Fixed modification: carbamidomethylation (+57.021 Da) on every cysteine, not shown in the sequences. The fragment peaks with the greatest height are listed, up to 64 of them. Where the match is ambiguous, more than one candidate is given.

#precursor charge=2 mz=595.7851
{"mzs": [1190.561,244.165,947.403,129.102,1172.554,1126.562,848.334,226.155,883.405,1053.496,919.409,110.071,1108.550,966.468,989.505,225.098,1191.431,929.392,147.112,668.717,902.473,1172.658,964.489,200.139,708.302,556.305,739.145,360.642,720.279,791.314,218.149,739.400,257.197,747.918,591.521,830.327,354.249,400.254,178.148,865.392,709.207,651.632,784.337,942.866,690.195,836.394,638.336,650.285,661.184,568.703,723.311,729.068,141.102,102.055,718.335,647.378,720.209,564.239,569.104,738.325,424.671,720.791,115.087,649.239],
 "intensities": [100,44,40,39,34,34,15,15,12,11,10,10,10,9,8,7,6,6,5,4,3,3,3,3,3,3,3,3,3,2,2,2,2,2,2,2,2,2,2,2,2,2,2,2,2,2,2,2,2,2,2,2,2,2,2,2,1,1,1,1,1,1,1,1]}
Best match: HSYM(ox)NAAGVPK (confidence 99%)
Mods: oxidation on M4
Molecular formula: C51H79N15O16S
Error: +0.5 ppm
Matched intensity: 69%
Cleavages seen: 8 of 10
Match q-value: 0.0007
Precursor neutral mass: 1189.556 Da
Residues the ladder does not order: Y3-N5
Peak annotations: 110.07 is immonium H, 129.10 is y1-H2O, 147.11 is y1, 225.10 is b2, 226.16 is y2-H2O, 244.17 is y2, 360.64 is b6²⁺, 400.25 is y4, 424.67 is b8²⁺, 649.24 is b5, 720.28 is b6, 784.34 is b8-CH4SO, 791.31 is b7, 830.33 is b8-H2O, 848.33 is b8, 883.41 is b9-CH4SO, 902.47 is y9-CH4SO, 919.41 is a9, 929.39 is b9-H2O, 947.40 is b9, 966.47 is y9, 989.51 is y10-CH4SO, 1053.50 is y10, 1190.56 is prec

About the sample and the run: The sample was obtained from Homo sapiens. A protease was not used on the sample before the peptides were measured. Recorded on Orbitrap Fusion Lumos.